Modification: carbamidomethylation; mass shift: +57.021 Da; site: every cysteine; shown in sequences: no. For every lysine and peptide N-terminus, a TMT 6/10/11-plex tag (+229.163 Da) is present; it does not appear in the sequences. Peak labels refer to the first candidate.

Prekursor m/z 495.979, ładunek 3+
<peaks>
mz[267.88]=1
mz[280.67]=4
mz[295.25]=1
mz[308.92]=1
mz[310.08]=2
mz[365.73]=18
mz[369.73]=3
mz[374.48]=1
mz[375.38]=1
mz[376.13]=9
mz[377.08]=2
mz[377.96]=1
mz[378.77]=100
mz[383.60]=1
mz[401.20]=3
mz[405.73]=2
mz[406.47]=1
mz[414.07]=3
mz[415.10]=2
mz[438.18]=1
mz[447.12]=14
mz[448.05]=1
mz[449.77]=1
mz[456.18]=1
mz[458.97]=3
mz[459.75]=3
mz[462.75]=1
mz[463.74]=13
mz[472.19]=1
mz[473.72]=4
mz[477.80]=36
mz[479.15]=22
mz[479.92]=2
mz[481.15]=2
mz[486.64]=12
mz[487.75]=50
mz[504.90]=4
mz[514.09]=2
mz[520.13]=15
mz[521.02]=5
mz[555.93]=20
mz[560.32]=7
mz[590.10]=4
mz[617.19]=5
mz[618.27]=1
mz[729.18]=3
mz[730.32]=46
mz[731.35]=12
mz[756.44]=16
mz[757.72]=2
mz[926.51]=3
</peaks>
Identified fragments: y1 +K (376.13) | y2 +A (447.12) | y3 +I (560.32) | y3^2+ (280.67) | y5 +PV (756.44) | y5^2+ (378.77) | b3 +CNL (617.19) | b4 +I (730.32) | b4^2+ (365.73) | b5^2+ +P (414.07) | b6 +V (926.51) | b6^2+ (463.74) | b7^2+ +I (520.13) | b8^2+ +A (555.93) | y1 isotope (377.08) | y2 isotope (448.05) | b3 isotope (618.27) | b4 isotope (731.35)
First choice: CNLIPVIAK
Posterior probability: 99%
Modifications: only the fixed ones
Elemental formula: C62[13C]8H122N14[15N]2O16S
Calculated monoisotopic mass: 1484.9155 Da
From protein: Cell division control protein 3 (CDC3, P32457)
Position in protein: 279-287
Species: Saccharomyces cerevisiae
Precursor neutral mass: 1484.915 Da

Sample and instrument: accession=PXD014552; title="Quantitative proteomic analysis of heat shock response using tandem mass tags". organism=Saccharomyces cerevisiae. Reduction (TCEP), alkylation (iodoacetamide), chloroform-methanol cleanup, trypsin digestion, Sep-Pak desalting, TMT 2-plex labelling, basic-pH C18 fractionation into super-fractions, nano-LC C18 on Orbitrap Fusion/Lumos with CID MS2 ion trap and SPS-HCD MS3 (multinotch). Sample conditions: run type: fraction series; method: TMT 2-plex, multinotch SPS-MS3, Orbitrap Fusion; fraction: fraction 7. Fragments were measured at unit resolution, so match them within 0.5 m/z.